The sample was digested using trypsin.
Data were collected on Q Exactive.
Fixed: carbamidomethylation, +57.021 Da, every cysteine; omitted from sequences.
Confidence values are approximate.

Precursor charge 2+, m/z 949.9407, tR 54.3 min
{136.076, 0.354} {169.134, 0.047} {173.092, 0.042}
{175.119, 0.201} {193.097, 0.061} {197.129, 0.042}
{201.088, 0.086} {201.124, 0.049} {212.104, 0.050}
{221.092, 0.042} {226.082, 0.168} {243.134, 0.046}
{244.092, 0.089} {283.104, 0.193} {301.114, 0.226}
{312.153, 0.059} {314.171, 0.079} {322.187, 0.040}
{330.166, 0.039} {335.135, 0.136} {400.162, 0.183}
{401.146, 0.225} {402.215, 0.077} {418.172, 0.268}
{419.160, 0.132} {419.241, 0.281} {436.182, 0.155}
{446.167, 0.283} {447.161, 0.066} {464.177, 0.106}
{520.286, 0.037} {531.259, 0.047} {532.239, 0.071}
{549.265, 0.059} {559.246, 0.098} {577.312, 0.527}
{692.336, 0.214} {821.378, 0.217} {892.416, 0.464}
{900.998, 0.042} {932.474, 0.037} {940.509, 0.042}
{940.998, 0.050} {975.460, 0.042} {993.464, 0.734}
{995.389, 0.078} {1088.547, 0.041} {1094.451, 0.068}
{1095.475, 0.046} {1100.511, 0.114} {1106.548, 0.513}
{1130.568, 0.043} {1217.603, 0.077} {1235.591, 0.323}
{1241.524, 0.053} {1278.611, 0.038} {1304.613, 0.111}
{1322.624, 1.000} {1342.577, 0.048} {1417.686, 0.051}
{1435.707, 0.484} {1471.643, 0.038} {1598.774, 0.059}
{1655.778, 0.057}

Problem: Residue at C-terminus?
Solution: Residue: arginine (R).

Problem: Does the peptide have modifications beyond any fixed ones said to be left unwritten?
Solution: Modifications to report: none.

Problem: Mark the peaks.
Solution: 175.119: y(1) +R, 322.187: y(2) +F, 419.241: y(3) +P, 520.286: y(4) +T, 577.312: y(5) +G, 692.336: y(6) +D, 821.378: y(7) +E, 892.416: y(8) +A, 993.464: y(9) +T, 1106.548: y(10) +L, 1235.591: y(11) +E, 1322.624: y(12) +S, 1435.707: y(13) +L, 1598.774: y(14) +Y, 1655.778: y(15) +G, 244.092: b(2) +EN, 301.114: b(3) +G, 464.177: b(4) +Y, 402.215: y(3)-NH3, 975.460: y(9)-H2O, 1088.547: y(10)-H2O, 1304.613: y(12)-H2O, 1417.686: y(13)-H2O, 226.082: b(2)-H2O, 283.104: b(3)-H2O, 446.167: b(4)-H2O, 559.246: b(5)-H2O, 436.182: a(4), 173.092: int TA, 193.097: int GY-CO, 201.088: int AE, 201.124: int LS, 221.092: int GY, 243.134: int EL, 312.153: int LSE-H2O, 330.166: int LSE, 335.135: int NGY, 136.076: Imm-Y

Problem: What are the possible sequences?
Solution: ENGYLSELTAEDGTPFR
Certainty: firm

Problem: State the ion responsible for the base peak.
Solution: m/z 1322.624 is identified as y(12), representing the last 12 residues (SELTAEDGTPFR), charge 1+.

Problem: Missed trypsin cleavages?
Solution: No missed sites.